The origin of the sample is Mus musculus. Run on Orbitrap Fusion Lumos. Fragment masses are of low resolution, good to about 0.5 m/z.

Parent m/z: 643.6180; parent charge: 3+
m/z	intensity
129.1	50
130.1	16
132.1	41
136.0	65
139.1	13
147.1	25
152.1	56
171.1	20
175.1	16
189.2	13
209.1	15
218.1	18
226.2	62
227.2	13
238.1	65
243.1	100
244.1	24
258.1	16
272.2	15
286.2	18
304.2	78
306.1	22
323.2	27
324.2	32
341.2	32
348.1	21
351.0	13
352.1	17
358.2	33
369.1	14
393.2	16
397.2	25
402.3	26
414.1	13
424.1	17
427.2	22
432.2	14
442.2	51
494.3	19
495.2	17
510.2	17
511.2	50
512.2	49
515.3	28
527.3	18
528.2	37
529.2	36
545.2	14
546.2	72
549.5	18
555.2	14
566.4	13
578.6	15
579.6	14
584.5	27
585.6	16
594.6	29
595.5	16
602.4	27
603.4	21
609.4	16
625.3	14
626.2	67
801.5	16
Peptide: no confident match
Measured neutral mass: 1927.832 Da